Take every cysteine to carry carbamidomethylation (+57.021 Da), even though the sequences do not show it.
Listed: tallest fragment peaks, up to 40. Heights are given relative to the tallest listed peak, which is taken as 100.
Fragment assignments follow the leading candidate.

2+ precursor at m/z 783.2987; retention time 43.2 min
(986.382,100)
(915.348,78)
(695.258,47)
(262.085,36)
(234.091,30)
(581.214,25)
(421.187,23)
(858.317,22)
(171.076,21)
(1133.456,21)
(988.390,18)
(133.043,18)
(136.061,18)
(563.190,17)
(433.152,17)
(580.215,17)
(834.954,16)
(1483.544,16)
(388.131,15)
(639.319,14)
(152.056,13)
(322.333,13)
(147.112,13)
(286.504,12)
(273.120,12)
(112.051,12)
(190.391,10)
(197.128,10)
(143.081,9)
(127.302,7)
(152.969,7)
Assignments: 147.112 = y1; 421.187 = y4; 581.214 = y5; 695.258 = y6; 858.317 = y7; 915.348 = y8; 986.382 = y9; 1133.456 = y10; 262.085 = b2; 433.152 = b4; 580.215 = b5; 563.190 = b5-NH3; 133.043 = a1; 234.091 = a2; 273.120 = int. TGN
Putative IDs:
1. CTGNFAGYNCGGCK (very strong)
Modifications: only the fixed ones; Chemical formula: C62H92N20O22S3; Calculated mass: 1564.5857 Da; Precursor error: -1.8 ppm; Matched intensity: 69%; Bond coverage: 9 of 13; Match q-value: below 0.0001; Neutral mass: 1564.583 Da

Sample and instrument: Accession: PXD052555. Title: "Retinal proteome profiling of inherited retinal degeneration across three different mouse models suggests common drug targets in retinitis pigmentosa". Biological source: Mus musculus. Retinal proteomes of inherited retinal degeneration mouse models were compared with age- and sex-matched wild-type mice to find shared disease pathways and possible drug targets in retinitis pigmentosa. This set holds the rd10 cohort reared in darkness to postnatal day 28, then moved to cyclic light and sampled at postnatal day 38, with 6 rd10 and 6 wild-type retinas analysed by data-dependent acquisition. Experimental condition: material: retina; genotype: Pde6b rd10 homozygous; health: retinitis pigmentosa model; time: postnatal day 38; setting: dark rearing to postnatal day 28, then cyclic light rearing for 9 days; sex: female. The digesting enzyme was trypsin. Instrument: Q Exactive, HCD.